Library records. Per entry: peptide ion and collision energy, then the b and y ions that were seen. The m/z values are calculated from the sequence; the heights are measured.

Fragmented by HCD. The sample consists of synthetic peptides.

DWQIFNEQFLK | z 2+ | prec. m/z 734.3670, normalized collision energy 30
147.113 (12) "y1"
260.197 (8) "y2"
302.114 (53) "b2"
407.265 (13) "y3"
430.172 (54) "b3"
463.243 (3) "y7^2"
535.324 (9) "y4"
543.256 (11) "b4"
583.814 (2) "y9^2"
664.366 (10) "y5"
690.325 (1) "b5"
778.409 (30) "y6"
925.478 (100) "y7"
1038.562 (71) "y8"
1166.620 (25) "y9"

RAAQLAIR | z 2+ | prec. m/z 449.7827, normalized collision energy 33
175.119 (100) "y1"
214.124 (3) "b4^2"
228.146 (2) "b2"
270.666 (5) "b5^2"
288.203 (3) "y2"
299.183 (2) "b3"
300.695 (5) "y5^2"
306.185 (6) "b6^2"
359.240 (5) "y3"
427.241 (23) "b4"
472.324 (9) "y4"
540.325 (30) "b5"
600.383 (9) "y5"
611.362 (69) "b6"
671.420 (28) "y6"
724.446 (28) "b7"
742.457 (43) "y7"

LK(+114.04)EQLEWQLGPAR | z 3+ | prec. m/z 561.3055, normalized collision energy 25
172.108 (2) "y3^2"
175.119 (3) "y1"
200.619 (2) "y4^2"
257.161 (3) "y5^2"
307.169 (1) "b4^2"
321.190 (3) "y6^2"
343.209 (15) "y3"
356.229 (5) "b2"
363.711 (3) "b5^2"
400.230 (100) "y4"
414.230 (17) "y7^2"
428.232 (7) "b6^2"
485.272 (4) "b3"
513.314 (85) "y5"
521.272 (16) "b7^2"
585.301 (15) "b8^2"
613.330 (13) "b4"
641.373 (37) "y6"
641.843 (9) "b9^2"
670.354 (3) "b10^2"
726.414 (19) "b5"
784.913 (1) "y12^2"
827.452 (26) "y7"
855.457 (62) "b6"
956.495 (5) "y8"
1041.536 (12) "b7"
1169.595 (9) "b8"

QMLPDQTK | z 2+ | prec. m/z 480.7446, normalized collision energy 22
248.160 (2) "y2"
260.106 (12) "b2"
294.653 (31) "y5^2"
351.195 (10) "y6^2"
373.190 (9) "b3"
376.219 (4) "y3"
491.246 (5) "y4"
588.299 (100) "y5"
701.383 (23) "y6"
832.423 (3) "y7"

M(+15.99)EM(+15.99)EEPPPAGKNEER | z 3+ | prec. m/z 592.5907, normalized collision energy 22
277.085 (16) "b2"
304.162 (8) "y2"
424.121 (7) "b3"
450.730 (4) "y8^2"
499.257 (8) "y9^2"
547.247 (5) "y4"
547.783 (100) "y10^2"
553.163 (5) "b4"
612.304 (12) "y11^2"
676.826 (19) "y12^2"
682.206 (28) "b5"
732.363 (2) "y6"
736.805 (11) "b13^2"
750.343 (41) "y13^2"
779.259 (3) "b6"
803.401 (1) "y7"
814.865 (6) "y14^2"
900.453 (5) "y8"

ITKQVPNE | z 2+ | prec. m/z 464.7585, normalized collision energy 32
148.060 (26) "y1"
215.139 (14) "b2"
262.103 (28) "y2"
359.156 (100) "y3"
458.225 (14) "y4"
471.293 (27) "b4"
570.361 (50) "b5"
714.378 (43) "y6"
815.426 (38) "y7"